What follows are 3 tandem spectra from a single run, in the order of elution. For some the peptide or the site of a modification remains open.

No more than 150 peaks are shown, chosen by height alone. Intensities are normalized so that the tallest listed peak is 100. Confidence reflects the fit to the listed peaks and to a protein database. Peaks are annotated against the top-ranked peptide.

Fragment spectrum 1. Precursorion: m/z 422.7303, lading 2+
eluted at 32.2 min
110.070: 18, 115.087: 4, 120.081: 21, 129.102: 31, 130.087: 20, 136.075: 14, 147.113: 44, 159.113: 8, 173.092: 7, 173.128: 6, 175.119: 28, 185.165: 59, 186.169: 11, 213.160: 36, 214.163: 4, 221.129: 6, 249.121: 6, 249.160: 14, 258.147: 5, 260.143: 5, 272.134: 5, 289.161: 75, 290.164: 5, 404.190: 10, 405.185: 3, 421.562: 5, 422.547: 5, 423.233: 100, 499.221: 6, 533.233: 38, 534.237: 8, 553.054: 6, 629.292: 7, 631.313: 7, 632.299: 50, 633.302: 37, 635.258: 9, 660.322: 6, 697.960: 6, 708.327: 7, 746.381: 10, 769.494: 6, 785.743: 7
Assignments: y_1 = 175.119; a_2 = 185.165; a_2 13C = 186.169; b_2 = 213.160; b_2 13C = 214.163; y_2-17 = 272.134; y_2 = 289.161; y_2 13C = 290.164; y_3 = 404.190; y_4 = 533.233; y_4 13C = 534.237; y_5 = 632.299; y_5 13C = 633.302
Peptide matches:
1) VLVEN[Deamidated]NR, 95%
Molecular formula: C35H61N11O13
Cleavages seen: 5 of 6

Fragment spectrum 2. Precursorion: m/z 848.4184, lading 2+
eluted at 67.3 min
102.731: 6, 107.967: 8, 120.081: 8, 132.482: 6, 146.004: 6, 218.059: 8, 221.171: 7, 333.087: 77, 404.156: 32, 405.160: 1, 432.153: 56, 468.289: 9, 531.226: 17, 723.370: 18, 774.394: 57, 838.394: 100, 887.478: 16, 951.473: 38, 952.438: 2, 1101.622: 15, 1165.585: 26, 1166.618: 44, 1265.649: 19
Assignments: b_2 = 218.059; b_3 = 333.087; a_4 = 404.156; a_4 13C = 405.160; b_4 = 432.153; b_5 = 531.226; y_7 = 723.370; y_8-64 = 774.394; y_8 = 838.394; y_9-64 = 887.478; y_9 = 951.473
Peptide matches:
1) C[Carbamidomethyl]GDVVTLLN[Deamidated]GTTM[Oxidation]GIK, 90%
Molecular formula: C70H122N18O26S2
Cleavages seen: 7 of 15

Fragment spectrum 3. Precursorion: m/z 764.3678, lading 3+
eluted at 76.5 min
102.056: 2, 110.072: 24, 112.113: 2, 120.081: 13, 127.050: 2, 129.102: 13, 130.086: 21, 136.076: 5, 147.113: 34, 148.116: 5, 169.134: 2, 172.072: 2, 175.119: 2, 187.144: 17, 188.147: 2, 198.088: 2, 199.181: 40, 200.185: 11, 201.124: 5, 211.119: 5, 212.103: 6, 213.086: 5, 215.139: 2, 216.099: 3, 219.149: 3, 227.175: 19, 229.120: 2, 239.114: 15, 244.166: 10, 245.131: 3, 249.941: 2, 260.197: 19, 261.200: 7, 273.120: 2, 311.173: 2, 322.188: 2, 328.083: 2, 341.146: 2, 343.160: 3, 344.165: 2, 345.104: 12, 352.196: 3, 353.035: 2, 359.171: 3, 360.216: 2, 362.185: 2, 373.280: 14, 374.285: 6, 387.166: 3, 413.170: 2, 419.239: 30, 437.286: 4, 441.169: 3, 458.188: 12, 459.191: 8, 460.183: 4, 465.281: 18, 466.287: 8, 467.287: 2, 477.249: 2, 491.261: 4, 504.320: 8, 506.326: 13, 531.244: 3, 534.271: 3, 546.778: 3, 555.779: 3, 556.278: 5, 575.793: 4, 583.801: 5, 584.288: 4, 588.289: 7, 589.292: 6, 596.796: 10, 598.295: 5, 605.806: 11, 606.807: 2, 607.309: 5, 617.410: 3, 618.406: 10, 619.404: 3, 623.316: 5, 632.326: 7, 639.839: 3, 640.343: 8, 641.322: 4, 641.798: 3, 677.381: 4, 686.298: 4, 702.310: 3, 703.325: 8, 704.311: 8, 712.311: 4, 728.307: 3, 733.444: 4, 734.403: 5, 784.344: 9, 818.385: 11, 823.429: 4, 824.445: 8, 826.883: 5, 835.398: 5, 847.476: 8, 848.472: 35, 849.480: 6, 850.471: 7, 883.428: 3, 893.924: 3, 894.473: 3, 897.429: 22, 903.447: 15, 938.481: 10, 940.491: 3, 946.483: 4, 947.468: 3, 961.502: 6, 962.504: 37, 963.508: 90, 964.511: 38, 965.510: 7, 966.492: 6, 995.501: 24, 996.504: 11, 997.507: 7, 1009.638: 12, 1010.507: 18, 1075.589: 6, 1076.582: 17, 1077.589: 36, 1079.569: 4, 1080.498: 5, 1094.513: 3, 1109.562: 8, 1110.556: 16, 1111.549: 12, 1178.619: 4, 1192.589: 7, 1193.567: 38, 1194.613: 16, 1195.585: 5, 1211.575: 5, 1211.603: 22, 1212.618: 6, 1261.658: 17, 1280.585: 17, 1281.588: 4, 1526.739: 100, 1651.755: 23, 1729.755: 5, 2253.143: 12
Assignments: imm E = 102.056; imm F = 120.081; imm Y = 136.076; y_1 = 175.119; y_2 = 322.188; y_3 = 419.239; b_7 = 784.344; b_8 = 897.429; b_9 = 1010.507; y_11 = 1280.585; y_11 13C = 1281.588
Peptide matches:
1) KDAPENEIIPDGYNSLDPFR via the M+1 peak, 40%
2) something else, 60%

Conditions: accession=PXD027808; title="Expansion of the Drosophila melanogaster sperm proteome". The sample under study is from Drosophila melanogaster. Recorded for this sample: strain: w1118; material: sperm from seminal vesicles; time: 7 days old; medium: cornmeal medium. Proteins were digested with trypsin. Spectra were acquired on Q Exactive.